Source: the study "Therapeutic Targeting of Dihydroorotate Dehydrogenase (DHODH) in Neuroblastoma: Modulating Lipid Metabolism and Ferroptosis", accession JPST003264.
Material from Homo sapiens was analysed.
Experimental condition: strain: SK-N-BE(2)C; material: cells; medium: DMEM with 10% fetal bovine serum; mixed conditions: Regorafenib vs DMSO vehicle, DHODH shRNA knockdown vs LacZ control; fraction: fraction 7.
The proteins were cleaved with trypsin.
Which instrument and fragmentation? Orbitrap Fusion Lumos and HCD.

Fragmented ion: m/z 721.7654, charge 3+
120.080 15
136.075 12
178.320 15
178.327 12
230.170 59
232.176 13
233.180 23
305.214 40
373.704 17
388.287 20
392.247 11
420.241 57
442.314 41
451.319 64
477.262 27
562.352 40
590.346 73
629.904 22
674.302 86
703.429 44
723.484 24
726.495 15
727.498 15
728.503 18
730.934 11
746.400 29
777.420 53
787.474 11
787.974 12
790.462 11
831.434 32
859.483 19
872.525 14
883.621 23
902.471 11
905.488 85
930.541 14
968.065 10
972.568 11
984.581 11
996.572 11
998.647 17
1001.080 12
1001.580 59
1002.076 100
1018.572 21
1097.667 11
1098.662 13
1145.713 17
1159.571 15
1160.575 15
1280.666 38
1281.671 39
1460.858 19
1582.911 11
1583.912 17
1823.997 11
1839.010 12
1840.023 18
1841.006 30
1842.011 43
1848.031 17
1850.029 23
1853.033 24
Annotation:
120.080: Imm-F
305.214: cleaved tag
392.247: a1
420.241: b1
442.314: y2^2+
451.319: y1
477.262: b2
562.352: a3
590.346: b3
629.904: y5^2+
703.429: b4
730.934: y7^2+
787.474: y8^2+
787.974: y8^2+ M+1
790.462: b5
872.525: y10^2+
883.621: y2
905.488: b6
998.647: y3
1018.572: b7
1145.713: y4
1280.666: b9
1281.671: b9 M+1
1460.858: y7
Top hit: [+304.2071]-DGIISDIFDK[+304.2071]K[+304.2071] (prob. 0.99)
Mods: a TMTpro tag on the N-terminus, a TMTpro tag on K10 and a TMTpro tag on K11
Formula: C80[13C]21H166N16[15N]6O28
Calculated mass: 2162.2769 Da
Cleavages seen: 10 of 10
Order not shown by the fragments: none